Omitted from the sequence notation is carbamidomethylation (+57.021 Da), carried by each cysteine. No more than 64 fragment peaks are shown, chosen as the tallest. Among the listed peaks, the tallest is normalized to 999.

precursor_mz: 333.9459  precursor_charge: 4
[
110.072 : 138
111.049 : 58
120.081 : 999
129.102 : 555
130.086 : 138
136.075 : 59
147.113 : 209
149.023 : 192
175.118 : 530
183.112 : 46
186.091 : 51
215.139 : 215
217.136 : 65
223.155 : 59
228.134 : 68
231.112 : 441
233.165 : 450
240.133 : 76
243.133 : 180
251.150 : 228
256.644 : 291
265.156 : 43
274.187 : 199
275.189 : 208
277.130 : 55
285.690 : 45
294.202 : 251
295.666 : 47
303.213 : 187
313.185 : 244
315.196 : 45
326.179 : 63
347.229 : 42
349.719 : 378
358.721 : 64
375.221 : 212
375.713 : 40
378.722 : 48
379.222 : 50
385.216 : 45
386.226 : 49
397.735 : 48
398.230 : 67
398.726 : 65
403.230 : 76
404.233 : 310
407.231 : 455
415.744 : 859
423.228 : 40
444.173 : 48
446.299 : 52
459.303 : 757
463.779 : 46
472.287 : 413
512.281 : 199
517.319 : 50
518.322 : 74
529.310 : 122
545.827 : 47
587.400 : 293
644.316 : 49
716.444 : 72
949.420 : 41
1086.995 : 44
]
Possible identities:
1) IEFINEKGVKR (99%)
PTMs: none; Calculated monoisotopic mass: 1331.7561 Da; Error: -1.2 ppm; From protein: AMMECR1-like protein (AMMECR1L, Q6DCA0); Location: 219-229
What each peak is: 175.118 (y1) | 303.213 (y2) | 459.303 (y4) | 587.400 (y5) | 294.202 (y5++) | 716.444 (y6) | 358.721 (y6++) | 415.744 (y7++) | 472.287 (y8++) | 315.196 (y8+++) | 545.827 (y9++) | 407.231 (y10+++) | 243.133 (b2) | 285.690 (y5-NH3++) | 349.719 (y6-H2O++) | 463.779 (y8-NH3++) | 215.139 (a2) | 228.134 (int. IN) | 120.081 (immonium F)

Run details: This sample is of Homo sapiens origin. Proteins were subjected to digestion with trypsin. Fragmented by HCD.